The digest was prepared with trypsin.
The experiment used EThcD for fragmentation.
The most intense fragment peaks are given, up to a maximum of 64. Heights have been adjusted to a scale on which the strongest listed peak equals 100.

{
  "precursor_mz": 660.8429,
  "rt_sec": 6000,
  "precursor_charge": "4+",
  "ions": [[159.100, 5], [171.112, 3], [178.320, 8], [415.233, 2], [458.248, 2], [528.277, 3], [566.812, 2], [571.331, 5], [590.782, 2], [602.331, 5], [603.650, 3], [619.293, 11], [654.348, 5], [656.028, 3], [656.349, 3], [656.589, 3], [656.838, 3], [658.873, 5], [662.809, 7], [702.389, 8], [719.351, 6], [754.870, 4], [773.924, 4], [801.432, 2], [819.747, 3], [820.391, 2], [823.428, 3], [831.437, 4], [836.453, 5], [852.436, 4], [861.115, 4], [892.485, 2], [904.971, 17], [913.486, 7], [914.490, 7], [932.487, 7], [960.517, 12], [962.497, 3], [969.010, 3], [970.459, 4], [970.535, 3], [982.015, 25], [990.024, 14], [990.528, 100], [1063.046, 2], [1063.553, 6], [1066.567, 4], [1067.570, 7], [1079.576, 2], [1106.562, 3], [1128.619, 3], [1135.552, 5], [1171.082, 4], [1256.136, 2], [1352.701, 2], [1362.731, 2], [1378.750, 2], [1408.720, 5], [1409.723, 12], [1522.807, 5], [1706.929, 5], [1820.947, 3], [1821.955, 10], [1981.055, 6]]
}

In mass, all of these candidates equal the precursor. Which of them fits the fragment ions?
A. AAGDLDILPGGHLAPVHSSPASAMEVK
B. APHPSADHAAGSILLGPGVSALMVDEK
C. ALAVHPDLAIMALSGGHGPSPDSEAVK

Select C (ALAVHPDLAIMALSGGHGPSPDSEAVK). Match counts for b, y, c and z ions: 5 for A, 3 for B and 20 for C.

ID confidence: 99%
Peak labels: 566.812 -> b11++; 571.331 -> b6-H2O; 590.782 -> y12++; 602.331 -> b12++; 603.650 -> b19+++; 619.293 -> y13++; 656.589 -> p-NH3++++; 656.838 -> p-NH3++++ iso1; 658.873 -> b13++; 662.809 -> y14++; 702.389 -> b14++; 719.351 -> y15++; 754.870 -> y16++; 820.391 -> y17++; 836.453 -> c17++; 904.971 -> b19++; 913.486 -> c19++; 970.459 -> z10; 1063.046 -> c22++; 1106.562 -> c23++; 1135.552 -> z23++; 1171.082 -> c24++; 1256.136 -> c26++